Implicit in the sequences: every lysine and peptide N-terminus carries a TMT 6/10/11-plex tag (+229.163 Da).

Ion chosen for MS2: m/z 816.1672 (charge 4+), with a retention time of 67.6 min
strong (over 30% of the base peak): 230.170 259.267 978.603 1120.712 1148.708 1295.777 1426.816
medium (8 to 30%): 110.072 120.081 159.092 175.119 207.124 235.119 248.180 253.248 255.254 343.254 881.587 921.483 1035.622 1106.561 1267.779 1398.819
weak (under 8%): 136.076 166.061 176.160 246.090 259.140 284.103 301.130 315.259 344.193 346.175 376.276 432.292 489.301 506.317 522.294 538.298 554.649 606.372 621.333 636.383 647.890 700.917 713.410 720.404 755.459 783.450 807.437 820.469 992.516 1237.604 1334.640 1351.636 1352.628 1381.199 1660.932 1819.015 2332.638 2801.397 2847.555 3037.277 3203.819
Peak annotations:
175.119,y1 +R
538.298,y4 +YVT
343.254,b1 +L
506.317,b2 +Y
432.292,b3(2+) +K
978.603,b4 +D
1035.622,b5 +G
1148.708,b6 +I
1295.777,b7 +F
1426.816,b8 +M
1660.932,b10 +PH
259.140,y2-17
1237.604,y11-64
1351.636,y12-64
315.259,a1
1120.712,a6
1267.779,a7
1398.819,a8
207.124,internal PH-28
235.119,internal PH
301.130,internal WN
110.072,imm(H)
120.081,imm(F)
136.076,imm(Y)
159.092,imm(W)
230.170,intact tag
First choice: LYKDGIFMPHWNM(ox)NANSVMYVTR [0.50]; else LYKDGIFMPHWNMNANSVM(ox)YVTR [0.45]
Positional isomers that this scan does not fully resolve.
From protein: Cupin type-1 domain-containing protein (KIW84_032049, A0A9D4XTC5)
Location: 432-454
Organism: Pisum sativum
Precursor neutral mass: 3260.640 Da

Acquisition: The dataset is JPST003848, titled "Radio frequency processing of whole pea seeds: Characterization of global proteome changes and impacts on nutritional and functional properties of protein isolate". The sample originates from Lathyrus oleraceus subsp. oleraceus. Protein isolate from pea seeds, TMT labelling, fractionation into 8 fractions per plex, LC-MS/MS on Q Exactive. Sample conditions: material: seed protein isolate. enzyme=trypsin. Mass spectrometer: Q Exactive.